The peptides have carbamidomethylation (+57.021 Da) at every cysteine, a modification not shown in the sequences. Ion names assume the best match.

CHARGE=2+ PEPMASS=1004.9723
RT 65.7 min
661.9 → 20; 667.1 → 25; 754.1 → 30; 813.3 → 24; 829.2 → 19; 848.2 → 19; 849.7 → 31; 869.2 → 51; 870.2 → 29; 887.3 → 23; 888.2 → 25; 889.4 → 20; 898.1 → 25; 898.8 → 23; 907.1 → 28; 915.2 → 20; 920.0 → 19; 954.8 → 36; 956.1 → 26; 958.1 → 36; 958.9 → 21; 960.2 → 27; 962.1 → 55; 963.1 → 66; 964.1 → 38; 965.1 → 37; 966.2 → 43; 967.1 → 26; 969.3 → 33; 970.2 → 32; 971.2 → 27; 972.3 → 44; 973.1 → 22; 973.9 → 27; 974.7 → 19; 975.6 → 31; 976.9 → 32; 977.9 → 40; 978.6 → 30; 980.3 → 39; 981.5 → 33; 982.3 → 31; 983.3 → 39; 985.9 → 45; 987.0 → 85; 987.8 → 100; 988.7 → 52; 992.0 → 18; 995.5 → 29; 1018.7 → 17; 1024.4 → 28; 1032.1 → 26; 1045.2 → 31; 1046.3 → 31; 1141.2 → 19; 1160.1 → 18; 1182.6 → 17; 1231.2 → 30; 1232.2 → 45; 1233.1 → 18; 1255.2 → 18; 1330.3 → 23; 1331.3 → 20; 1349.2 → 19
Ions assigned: none
Peptide: unidentified

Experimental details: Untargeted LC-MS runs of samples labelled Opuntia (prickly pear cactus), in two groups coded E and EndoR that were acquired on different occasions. The proteins had been digested by trypsin. Precursor fragmentation: CID. The fragment scans are low resolution (about ±0.5 m/z).